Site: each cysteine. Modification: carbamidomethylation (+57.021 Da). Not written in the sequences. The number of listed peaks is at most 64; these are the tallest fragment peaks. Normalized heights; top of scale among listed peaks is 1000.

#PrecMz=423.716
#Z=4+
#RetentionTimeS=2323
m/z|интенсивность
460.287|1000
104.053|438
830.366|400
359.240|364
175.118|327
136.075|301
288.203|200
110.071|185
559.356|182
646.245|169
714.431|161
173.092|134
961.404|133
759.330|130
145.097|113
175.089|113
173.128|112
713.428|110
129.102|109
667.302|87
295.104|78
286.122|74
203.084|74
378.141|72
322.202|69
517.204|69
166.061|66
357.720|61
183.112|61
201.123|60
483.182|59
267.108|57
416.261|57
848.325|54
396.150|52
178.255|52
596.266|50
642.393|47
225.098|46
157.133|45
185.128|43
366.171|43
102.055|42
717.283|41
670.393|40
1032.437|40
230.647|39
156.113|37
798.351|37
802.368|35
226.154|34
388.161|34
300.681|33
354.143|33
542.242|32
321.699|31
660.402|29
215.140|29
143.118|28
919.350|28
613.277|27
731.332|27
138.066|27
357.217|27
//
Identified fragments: y1 +R 175.118; y2 +L 288.203; y3 +A 359.240; y4 +T 460.287; y4²⁺ 230.647; y5 +V 559.356; y6 +T 660.402; b3 +YSH 388.161; b4 +E 517.204; b5 +E 646.245; b6 +I 759.330; b7 +A 830.366; b8 +M 961.404; b9 +A 1032.437; b12²⁺ +TVT 667.302; y6-H2O 642.393; y6-H2O²⁺ 321.699; y7-H2O 713.428; y7-H2O²⁺ 357.217; a6 731.332; a7 802.368; AT-CO internal 145.097; IA-CO internal 157.133; AT internal 173.092; TV-CO internal 173.128; AM-CO internal 175.089; TV-H2O internal 183.112; IA internal 185.128; TV internal 201.123; AM internal 203.084; SH internal 225.098; HE internal 267.108; SHE internal 354.143; HEE-H2O internal 378.141; HEE internal 396.150; SHEE internal 483.182; imm(E) 102.055; imm(M) 104.053; imm(H) 110.071; imm(Y) 136.075
Putative peptide: YSHEEIAMATVTALR, probability 0.99
Formula: C73H118N20O24S; Bonds covered: 12 of 14; Observed mass: 1690.835 Da

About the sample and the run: Conditions of this sample: material: aldolase protein. Protease: trypsin. Acquired with HCD fragmentation.